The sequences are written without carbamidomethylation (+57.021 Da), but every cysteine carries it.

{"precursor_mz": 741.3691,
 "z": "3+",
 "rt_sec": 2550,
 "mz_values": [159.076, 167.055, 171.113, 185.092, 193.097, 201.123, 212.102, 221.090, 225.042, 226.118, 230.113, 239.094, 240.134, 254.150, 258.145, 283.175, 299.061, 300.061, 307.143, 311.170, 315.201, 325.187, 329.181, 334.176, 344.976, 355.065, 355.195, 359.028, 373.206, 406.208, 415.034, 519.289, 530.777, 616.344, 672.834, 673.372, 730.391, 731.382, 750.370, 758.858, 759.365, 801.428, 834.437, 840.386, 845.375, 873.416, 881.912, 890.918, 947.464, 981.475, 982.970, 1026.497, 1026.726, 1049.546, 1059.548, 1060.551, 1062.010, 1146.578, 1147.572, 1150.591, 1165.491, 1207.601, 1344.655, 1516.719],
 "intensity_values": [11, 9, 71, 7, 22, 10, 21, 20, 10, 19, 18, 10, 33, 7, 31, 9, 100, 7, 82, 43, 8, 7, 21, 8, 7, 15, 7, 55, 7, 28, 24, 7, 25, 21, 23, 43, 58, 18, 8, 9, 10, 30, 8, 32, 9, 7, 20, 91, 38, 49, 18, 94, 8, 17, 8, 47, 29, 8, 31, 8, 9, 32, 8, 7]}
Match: VASAITYGDHGTTFAGGPLVCK [high, 99%]
Monoisotopic mass: 2221.0838 Da
Intensity explained: 62%
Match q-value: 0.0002
Order taken from the database: G8-D9, T13-F14, C21-K22
Fragment annotation:
159.076 → internal AS
171.113 → b2+
212.102 → internal GGP
230.113 → internal ASA
240.134 → b3-H2O+
258.145 → b3+
307.143 → y2+
311.170 → b4-H2O+
325.187 → internal GGPL
329.181 → b4+
406.208 → y3+
519.289 → y4+
616.344 → y5+
672.834 → y13++
673.372 → y6+
730.391 → y7+
758.858 → y15++
759.365 → y15++ 13C
801.428 → y8+
840.386 → y16++
881.912 → y17-H2O++
890.918 → y17++
947.464 → y18++
982.970 → y19++
1026.497 → y20++
1049.546 → y10+
1062.010 → y21++
1150.591 → y11+
1207.601 → y12+
1344.655 → y13+
1516.719 → y15+
Likely co-fragmented peptide: GYISPQFVTNPEK (2+, m/z 740.38): b2+ 221.090, b3+ 334.176, y3+ 373.206, y7+ 834.437, y9+ 1059.548, y10+ 1146.578

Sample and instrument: The digesting enzyme was trypsin. Instrument for these spectra: Q Exactive HF.